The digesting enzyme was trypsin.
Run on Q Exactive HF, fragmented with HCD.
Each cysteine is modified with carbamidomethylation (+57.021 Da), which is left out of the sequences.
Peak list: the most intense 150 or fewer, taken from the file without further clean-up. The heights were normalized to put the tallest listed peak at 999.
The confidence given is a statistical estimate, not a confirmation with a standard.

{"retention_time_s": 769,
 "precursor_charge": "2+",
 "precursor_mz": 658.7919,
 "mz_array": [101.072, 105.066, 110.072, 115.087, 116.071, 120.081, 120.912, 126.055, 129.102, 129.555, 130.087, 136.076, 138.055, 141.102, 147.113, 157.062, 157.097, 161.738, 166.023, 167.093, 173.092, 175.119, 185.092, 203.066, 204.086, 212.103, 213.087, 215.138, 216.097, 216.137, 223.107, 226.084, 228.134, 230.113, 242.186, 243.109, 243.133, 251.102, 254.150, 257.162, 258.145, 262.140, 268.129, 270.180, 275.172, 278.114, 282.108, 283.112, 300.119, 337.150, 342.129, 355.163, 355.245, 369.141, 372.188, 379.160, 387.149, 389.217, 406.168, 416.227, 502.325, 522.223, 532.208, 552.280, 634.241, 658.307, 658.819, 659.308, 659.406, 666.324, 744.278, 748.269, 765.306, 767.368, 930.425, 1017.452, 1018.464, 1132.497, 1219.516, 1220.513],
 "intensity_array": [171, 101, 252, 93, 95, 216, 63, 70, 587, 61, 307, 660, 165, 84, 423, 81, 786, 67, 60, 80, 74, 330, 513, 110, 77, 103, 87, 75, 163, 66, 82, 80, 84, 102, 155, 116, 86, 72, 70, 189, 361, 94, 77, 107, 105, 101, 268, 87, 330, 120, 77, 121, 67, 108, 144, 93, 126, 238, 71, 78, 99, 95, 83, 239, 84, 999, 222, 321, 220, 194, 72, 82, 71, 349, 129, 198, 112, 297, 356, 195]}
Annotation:
a2 157.097
Y immonium 136.076
y1-H2O 129.102
b2 185.092
y1 147.113
y2-NH3 258.145
y10 1219.516
y6 767.368
b3 300.119
y1-NH3 130.087
y9 1132.497
b3-H2O 282.108
y4 552.280
y3 389.217
y8 1017.452
y10 M+1 1220.513
y5 666.324
y2-H2O 257.162
Q immonium 101.072
TN internal 216.097
y3-NH3 372.188
y7 930.425
b4 387.149
NQ internal 243.109
y8 M+1 1018.464
SD internal 203.066
b4-H2O 369.141
y2 275.172
NY internal 278.114
YTN internal 379.160
b3-H2O M+1 283.112
b5-H2O 532.208
SY-CO internal 223.107
b7-NH3 748.269
SY internal 251.102
b7 765.306
Match: PSDSYTNYNQK (confidence 99%)
Formula: C56H81N15O22 | Bonds covered: 10 of 10 | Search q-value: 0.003 | Order taken from the database: none